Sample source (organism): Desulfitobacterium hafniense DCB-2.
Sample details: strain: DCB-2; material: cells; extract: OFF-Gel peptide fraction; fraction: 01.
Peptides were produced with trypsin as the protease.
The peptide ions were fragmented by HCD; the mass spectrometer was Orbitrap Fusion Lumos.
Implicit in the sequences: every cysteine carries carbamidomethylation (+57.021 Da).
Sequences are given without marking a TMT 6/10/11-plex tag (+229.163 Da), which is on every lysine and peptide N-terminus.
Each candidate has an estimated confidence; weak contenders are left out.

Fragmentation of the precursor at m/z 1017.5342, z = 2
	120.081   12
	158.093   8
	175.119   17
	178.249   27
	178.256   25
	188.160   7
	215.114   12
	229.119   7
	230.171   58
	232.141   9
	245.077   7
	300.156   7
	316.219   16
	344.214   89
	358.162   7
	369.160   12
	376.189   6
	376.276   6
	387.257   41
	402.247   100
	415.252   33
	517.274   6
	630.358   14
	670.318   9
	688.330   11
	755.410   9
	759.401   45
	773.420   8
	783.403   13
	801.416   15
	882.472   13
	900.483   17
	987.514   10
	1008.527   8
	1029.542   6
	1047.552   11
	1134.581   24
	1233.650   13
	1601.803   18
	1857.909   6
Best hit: NAP(ox)CIVFIDEIDAVGR (confidence 0.90)
Mods: oxidation on P3 | Mass error: +4.1 ppm | Share of listed intensity explained: 88% | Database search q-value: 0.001 | Species: Desulfitobacterium hafniense | Neutral mass: 2033.054 Da
Explained peaks: y1 (175.119); y2 (232.141); y4 (402.247); y5 (517.274); y6 (630.358); y7 (759.401); y9 (987.514); y10 (1134.581); y11 (1233.650); b1 (344.214); b2 (415.252); b4 (688.330); b5 (801.416); b6 (900.483); b7 (1047.552); y1-NH3 (158.093); y2-NH3 (215.114); y14-H2O (1601.803); b4-H2O (670.318); b5-H2O (783.403); b6-H2O (882.472); b7-H2O (1029.542); a1 (316.219); a2 (387.257); a5 (773.420); prec-H2O²⁺ (1008.527); int(ID) (229.119); int(DE) (245.077); int(IDA) (300.156); int(IDE) (358.162); int(FID) (376.189); immonium F (120.081); tag ion (230.171)